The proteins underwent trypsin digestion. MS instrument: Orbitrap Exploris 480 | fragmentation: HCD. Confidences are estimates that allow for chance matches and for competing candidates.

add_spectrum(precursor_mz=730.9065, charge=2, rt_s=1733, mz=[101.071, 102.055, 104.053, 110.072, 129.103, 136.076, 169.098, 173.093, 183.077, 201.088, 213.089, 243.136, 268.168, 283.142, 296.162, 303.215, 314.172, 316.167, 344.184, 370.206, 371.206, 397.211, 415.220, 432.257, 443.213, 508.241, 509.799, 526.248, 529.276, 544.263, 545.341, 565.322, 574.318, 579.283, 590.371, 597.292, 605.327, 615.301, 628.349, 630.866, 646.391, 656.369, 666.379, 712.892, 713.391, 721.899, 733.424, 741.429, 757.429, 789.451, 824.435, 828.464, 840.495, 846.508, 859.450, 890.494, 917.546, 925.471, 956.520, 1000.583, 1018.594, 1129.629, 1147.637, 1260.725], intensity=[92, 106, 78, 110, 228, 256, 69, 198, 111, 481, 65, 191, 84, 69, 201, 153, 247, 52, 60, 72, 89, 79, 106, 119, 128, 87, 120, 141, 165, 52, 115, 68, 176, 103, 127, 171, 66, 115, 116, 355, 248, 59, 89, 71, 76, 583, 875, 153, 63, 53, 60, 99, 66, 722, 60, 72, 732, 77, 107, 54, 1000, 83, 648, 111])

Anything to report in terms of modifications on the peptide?
Negative.

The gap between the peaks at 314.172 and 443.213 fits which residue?
Subtraction gives 129.041, which matches the residue mass of glutamate (E) (129.043).

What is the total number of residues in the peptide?
13 residues long.

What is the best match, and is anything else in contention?
EALETALSTIERK (confidence 0.99)

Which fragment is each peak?
y2 = 303.215 | y3 = 432.257 | y4 = 545.341 | y5 = 646.391 | y6 = 733.424 | y7 = 846.508 | y8 = 917.546 | y9 = 1018.594 | y9++ = 509.799 | y10 = 1147.637 | y10++ = 574.318 | y11 = 1260.725 | y11++ = 630.866 | y12++ = 666.379 | b2 = 201.088 | b3 = 314.172 | b4 = 443.213 | b5 = 544.263 | b6 = 615.301 | y1-H2O = 129.103 | y9-H2O = 1000.583 | y10-H2O = 1129.629 | y10-H2O++ = 565.322 | b2-H2O = 183.077 | b3-H2O = 296.162 | b5-H2O = 526.248 | b6-H2O = 597.292 | a1 = 102.055 | a2 = 173.093 | a4 = 415.220 | precursor-H2O++ = 721.899 | internal-LE = 243.136 | internal-LET = 344.184
Likely interfering peptide: KSLNNVTAQLMAYDEKGDVVLVSAHSK, 4+, precursor 730.14. Ions: y3 = 371.206 | y5 = 529.276 | y6 = 628.349 | y7 = 741.429 | b8 = 828.464 | y8 = 840.495 | b9 = 956.520